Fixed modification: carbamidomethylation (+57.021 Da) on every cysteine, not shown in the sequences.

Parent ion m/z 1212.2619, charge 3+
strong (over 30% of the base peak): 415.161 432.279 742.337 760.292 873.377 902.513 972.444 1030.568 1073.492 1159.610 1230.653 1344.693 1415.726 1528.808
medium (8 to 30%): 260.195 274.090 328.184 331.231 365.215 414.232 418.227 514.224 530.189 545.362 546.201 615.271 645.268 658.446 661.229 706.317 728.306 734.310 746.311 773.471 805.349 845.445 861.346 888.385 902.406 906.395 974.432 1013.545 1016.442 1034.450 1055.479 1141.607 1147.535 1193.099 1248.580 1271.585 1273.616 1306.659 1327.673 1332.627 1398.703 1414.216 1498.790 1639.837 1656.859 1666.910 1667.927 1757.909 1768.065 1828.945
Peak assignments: 260.195 = y2; 328.184 = b3; 331.231 = y3; 414.232 = int ATQL; 415.161 = int PMGE; 432.279 = y4; 514.224 = int PTWE; 545.362 = y5; 546.201 = int PMGEM; 645.268 = int PMGEMV; 658.446 = y6; 734.310 = int PTWEGY; 742.337 = b7; 773.471 = y7; 873.377 = b8; 902.513 = y8; 972.444 = b9; 1013.545 = y9-NH3; 1030.568 = y9; 1055.479 = b10-H2O; 1073.492 = b10; 1141.607 = y10-H2O; 1159.610 = y10; 1230.653 = y11; 1271.585 = b12; 1327.673 = y12-NH3; 1344.693 = y12; 1398.703 = y13-NH3; 1415.726 = y13; 1528.808 = y14; 1639.837 = y15-NH3; 1656.859 = y15; 1757.909 = y16; 1828.945 = y17
Candidates:
#1 LVDPMGEMVTPTWEGYATQLANAEQEDLLTALK [near certain, 99%]
Monoisotopic mass: 3633.7583 Da; Precursor error: +1.5 ppm; Explained intensity: 72%; Bonds covered: 22 of 32; Protein match: Phosphoacetylglucosamine mutase (PGM3, A0A671WXV4); Residues the ladder does not order: L1-D3, P4-E7, P11-T12, W13-Y16, L32-K33

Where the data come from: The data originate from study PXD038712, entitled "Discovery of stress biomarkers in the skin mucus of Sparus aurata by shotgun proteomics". Origin (species): Sparus aurata. The sample: material: skin mucus; treatment: hypoxia. Proteolytic enzyme: trypsin. MS used: Q Exactive.